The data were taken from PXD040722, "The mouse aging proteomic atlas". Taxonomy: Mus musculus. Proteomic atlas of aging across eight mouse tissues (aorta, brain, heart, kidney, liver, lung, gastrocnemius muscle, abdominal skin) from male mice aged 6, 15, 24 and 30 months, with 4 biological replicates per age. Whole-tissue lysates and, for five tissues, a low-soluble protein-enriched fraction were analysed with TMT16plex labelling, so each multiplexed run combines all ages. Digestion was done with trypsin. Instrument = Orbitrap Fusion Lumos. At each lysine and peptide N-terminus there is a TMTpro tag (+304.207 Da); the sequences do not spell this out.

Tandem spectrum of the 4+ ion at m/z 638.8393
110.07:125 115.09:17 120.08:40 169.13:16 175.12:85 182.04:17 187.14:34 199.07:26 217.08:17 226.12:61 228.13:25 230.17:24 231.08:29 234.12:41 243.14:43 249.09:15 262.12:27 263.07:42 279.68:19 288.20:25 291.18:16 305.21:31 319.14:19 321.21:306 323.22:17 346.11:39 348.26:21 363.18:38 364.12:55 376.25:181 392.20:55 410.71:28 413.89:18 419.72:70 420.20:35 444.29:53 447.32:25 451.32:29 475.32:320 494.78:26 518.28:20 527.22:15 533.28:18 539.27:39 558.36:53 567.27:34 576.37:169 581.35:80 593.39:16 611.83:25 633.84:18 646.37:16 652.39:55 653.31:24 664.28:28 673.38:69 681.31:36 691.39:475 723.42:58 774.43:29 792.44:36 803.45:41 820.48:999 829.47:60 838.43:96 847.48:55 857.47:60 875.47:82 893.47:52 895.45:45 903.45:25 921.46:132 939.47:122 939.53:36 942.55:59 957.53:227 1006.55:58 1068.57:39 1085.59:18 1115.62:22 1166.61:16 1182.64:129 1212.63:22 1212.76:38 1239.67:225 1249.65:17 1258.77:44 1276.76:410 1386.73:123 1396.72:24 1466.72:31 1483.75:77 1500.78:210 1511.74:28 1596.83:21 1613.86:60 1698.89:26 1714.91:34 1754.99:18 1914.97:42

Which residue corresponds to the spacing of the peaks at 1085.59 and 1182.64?
The two peaks differ by 97.05; this matches proline (P), residue mass 97.05.

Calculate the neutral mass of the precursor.
2551.328 Da, obtained as 4 × (m/z − 1.00728).

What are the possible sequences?
#1 AVTN[Deamidated]M[Oxidation]TLNFGPQHPAAHGVLR (almost certain, 99%)

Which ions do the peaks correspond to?
y8 at 820.48; b4 at 691.39; b2 at 475.32; y9 at 957.53; y12 at 1239.67; y14 at 1500.78; b1 at 376.25; b3 at 576.37; b6-H2O at 921.46; y11 at 1182.64; imm. H at 110.07; y13 at 1386.73; b6 at 939.47; b5 at 838.43; y1 at 175.12; b6-CH4SO at 875.47; y5 at 581.35; y14-NH3 at 1483.75; b4-H2O at 673.38; int. PQ at 226.12; y15 at 1613.86; y7 at 723.42; y6 at 652.39; int. TN[Deamidated]M[Oxidation] at 364.12; y4 at 444.29; b3-H2O at 558.36; int. N[Deamidated]M[Oxidation] at 263.07; y8-NH3 at 803.45; int. NF-CO at 234.12; imm. F at 120.08; y10-NH3 at 1068.57; int. TN[Deamidated]M[Oxidation]-H2O at 346.11; int. PQH at 363.18; int. GPQH at 420.20; y16 at 1714.91; whole tag at 305.21; int. M[Oxidation]T-H2O at 231.08; b5-CH4SO at 774.43; int. NF at 262.12; int. TN[Deamidated]-H2O at 199.07; a2 at 447.32; y2 at 288.20; int. LN at 228.13; y12-NH3^2+ at 611.83; a1 at 348.26; y15-NH3 at 1596.83; int. NFG at 319.14; y12^3+ at 413.89; y10 at 1085.59; int. PAAHGV at 533.28; int. TN[Deamidated] at 217.08; b8 at 1166.61; y5^2+ at 291.18; int. M[Oxidation]T at 249.09